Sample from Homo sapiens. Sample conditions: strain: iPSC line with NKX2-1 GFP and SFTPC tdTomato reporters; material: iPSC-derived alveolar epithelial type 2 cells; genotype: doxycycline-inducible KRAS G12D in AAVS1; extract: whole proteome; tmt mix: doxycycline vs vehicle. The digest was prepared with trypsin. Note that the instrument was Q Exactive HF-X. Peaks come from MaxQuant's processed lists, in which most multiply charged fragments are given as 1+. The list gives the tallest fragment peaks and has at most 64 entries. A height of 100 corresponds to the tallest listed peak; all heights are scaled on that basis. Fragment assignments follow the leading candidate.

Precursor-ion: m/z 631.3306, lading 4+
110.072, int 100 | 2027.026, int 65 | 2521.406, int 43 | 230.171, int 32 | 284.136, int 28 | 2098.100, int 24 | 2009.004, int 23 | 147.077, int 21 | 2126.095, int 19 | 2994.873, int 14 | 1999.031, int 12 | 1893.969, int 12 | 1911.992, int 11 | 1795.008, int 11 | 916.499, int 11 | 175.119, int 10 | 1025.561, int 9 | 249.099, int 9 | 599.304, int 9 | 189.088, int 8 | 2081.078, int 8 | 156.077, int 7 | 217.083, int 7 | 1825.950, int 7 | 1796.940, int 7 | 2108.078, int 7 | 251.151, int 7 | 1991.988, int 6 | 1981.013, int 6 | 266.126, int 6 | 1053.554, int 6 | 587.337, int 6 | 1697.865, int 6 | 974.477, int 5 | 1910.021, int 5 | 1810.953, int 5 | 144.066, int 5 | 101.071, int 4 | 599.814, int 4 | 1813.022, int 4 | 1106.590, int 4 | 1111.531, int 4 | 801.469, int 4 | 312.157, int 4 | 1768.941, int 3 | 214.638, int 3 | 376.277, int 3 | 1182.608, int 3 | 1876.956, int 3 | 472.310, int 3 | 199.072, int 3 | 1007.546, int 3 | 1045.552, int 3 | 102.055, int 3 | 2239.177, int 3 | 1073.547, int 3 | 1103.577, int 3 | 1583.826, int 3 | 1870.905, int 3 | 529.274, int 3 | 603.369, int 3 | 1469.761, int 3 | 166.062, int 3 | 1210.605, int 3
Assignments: {"immonium H": 110.072, "b14": 2027.026, "cleaved tag": 230.171, "y2": 284.136, "a15": 2098.100, "b14-H2O": 2009.004, "y1": 147.077, "b15": 2126.095, "a14": 1999.031, "b6": 916.499, "a7": 1025.561, "a2": 189.088, "b2": 217.083, "b12": 1825.950, "b15-H2O": 2108.078, "internal LH": 251.151, "y2-H2O": 266.126, "b7": 1053.554, "internal NK[TMT6plex]D": 587.337, "immonium Q": 101.071, "b5": 801.469, "b3-H2O": 312.157, "internal NK[TMT6plex]": 472.310, "b2-H2O": 199.072, "immonium E": 102.055, "b16": 2239.177, "y11": 1469.761}
Proposed sequence: DTLNK[TMT6plex]DHGNDK[TMT6plex]ESNVLHQ, 99%
Modifications: a TMT 6/10/11-plex tag on K5 and a TMT 6/10/11-plex tag on K11 | Error: +0.2 ppm | Share of listed intensity explained: 64% | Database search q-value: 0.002